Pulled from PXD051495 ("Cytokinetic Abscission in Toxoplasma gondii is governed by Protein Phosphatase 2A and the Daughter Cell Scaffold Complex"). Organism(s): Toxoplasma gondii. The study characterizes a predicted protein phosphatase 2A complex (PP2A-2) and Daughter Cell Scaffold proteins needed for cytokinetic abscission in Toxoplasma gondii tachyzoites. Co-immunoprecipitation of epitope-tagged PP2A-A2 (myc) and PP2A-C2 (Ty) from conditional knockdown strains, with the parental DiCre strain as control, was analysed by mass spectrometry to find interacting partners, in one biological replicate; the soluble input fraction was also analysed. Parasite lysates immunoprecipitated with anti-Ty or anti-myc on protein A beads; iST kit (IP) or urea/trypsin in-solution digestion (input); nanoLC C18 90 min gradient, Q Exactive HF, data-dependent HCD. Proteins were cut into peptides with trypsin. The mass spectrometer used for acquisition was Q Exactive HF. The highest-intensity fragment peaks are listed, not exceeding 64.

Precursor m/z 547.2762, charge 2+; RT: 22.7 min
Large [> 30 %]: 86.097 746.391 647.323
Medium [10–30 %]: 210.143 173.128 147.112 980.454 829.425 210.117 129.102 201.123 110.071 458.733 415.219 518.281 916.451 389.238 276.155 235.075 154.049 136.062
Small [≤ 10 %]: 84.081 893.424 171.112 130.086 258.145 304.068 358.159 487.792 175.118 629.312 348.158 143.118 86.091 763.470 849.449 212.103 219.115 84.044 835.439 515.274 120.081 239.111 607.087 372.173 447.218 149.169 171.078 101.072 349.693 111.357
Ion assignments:
immonium E-H2O	84.044
immonium K-NH3	84.081
immonium L/I	86.097
y1-H2O	129.102
y1-NH3	130.086
y1	147.112
a2	173.128
b2	201.123
int(SM[+15.9949])	235.075
y2-H2O	258.145
y2	276.155
b3	348.158
int(VEE)	358.159
int(EEI)	372.173
y3	389.238
prec-CH4SO 2+	515.274
y4	518.281
y5-H2O	629.312
y5	647.323
y6	746.391
y7-CH4SO	829.425
y7	893.424
y8	980.454
What it could be: {"LSM[+15.9949]VEEIEK": "99%"}
Elemental formula: C46H80N10O18S
Precursor error: +0.5 ppm
Backbone bonds with an ion: 8 of 8
Observed mass: 1092.538 Da
Order not fixed by the main ion series: none